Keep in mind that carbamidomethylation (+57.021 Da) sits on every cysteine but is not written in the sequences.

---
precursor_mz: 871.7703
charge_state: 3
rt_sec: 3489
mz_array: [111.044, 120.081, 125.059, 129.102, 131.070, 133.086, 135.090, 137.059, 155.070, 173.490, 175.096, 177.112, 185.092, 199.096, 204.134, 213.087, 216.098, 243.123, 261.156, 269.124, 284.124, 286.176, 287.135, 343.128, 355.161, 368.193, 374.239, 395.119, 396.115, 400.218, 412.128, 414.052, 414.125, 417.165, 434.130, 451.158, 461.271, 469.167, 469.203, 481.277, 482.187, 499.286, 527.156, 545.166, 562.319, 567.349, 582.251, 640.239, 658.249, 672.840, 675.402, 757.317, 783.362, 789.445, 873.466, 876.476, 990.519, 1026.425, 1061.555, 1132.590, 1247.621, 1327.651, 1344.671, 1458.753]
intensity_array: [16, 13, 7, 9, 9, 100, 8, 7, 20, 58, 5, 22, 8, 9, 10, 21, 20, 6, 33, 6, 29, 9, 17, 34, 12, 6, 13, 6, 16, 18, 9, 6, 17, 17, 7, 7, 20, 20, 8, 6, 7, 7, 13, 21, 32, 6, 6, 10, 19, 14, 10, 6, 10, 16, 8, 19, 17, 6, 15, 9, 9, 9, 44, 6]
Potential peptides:
#1 N(-17.03)GDSGMLVNTALLPDAANSNITSIGGK	0.70
#2 something unlisted	0.30
Neutral mass: 2612.289 Da
Labelled peaks: 1344.671 = y14, 261.156 = y3, 562.319 = y6, 284.124 = int. PDA, 545.166 = b6, 461.271 = y5, 876.476 = y9, 658.249 = b7, 400.218 = int. NTAL, 287.135 = int. NTA, 414.125 = b5, 990.519 = y10, 789.445 = y8, 396.115 = b5-H2O, 1061.555 = y11, 672.840 = y14++, 527.156 = b6-H2O, 374.239 = y4, 355.161 = int. PDAA, 640.239 = b7-H2O, 675.402 = y7, 204.134 = y2, 1327.651 = y14-NH3, 1132.590 = y12, 286.176 = int. TAL, 129.102 = y1-H2O, 1247.621 = y13, 469.203 = int. PDAAN, 269.124 = int. NTA-H2O, 757.317 = b8, 1026.425 = b11-NH3

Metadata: Proteins were subjected to digestion with trypsin. For these measurements the instrument was Orbitrap Fusion and fragmentation was done by HCD.